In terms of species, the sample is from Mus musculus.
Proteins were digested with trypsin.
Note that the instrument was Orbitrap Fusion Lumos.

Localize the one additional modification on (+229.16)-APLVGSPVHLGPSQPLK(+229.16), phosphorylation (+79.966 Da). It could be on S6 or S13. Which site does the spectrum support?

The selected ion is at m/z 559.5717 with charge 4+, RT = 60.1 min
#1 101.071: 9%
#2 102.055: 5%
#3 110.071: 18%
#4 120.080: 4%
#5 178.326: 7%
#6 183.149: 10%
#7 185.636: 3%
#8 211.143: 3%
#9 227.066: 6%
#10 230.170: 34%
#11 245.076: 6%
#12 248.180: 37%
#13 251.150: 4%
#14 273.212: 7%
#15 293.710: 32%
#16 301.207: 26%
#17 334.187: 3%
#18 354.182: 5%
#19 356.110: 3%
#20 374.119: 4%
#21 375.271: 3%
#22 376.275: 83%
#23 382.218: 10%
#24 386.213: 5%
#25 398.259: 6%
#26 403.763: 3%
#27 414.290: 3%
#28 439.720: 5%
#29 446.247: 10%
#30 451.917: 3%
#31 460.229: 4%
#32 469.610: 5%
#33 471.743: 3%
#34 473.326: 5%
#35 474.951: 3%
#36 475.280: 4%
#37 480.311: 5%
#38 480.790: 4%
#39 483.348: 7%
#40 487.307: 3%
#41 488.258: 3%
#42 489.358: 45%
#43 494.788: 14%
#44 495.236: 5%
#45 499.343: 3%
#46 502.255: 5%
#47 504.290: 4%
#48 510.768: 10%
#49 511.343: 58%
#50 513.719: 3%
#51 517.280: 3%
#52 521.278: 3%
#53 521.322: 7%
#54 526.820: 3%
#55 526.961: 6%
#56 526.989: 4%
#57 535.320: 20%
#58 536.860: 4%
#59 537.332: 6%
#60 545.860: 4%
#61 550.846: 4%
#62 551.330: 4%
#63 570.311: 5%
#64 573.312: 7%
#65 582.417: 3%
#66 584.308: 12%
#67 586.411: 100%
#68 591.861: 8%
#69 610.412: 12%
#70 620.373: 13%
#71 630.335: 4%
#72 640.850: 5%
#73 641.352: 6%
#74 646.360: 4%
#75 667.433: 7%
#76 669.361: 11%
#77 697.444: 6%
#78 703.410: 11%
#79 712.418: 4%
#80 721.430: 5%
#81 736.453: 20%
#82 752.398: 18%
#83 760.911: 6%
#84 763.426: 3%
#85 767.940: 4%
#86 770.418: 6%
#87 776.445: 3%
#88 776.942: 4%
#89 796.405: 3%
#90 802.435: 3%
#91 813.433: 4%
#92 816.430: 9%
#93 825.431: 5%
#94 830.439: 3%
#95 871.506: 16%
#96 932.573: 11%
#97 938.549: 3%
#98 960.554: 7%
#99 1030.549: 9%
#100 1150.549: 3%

The modified site is S6, giving (+229.16)-APLVGS(+79.97)PVHLGPSQPLK(+229.16). ion(s): b9^2 at 584.308, b11^2 at 669.361 and b8 at 1030.549 | fits: S6 | does not fit: S13.

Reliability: very high
Identified fragments:
  586.411 y3
  376.275 y1
  511.343 b3
  489.358 y2
  230.170 tag ion
  293.710 y3^2
  301.207 b1
  535.320 b9-H3PO4^2
  736.453 b6-H3PO4
  110.071 imm H
  752.398 b13-H2O^2
  620.373 b11-H3PO4^2
  610.412 b4
  584.308 b9^2
  932.573 b8-H3PO4
  669.361 b11^2
  183.149 PL-CO internal
  101.071 imm Q
  1030.549 b8
  591.861 b10-H3PO4^2
  483.348 a3
  667.433 b5
  273.212 a1
  398.259 b2
  697.444 y4-NH3
  641.352 b10^2 13C
  825.431 b14^2
  640.850 b10^2
  776.942 b14-H3PO4^2 13C
  251.150 HL internal
  504.290 PVHLG internal
  712.418 b13-H3PO4^2
  813.433 y13^2
  776.445 b14-H3PO4^2
  211.143 PL internal
  334.187 PVH internal
  938.549 y7-NH3
  582.417 a4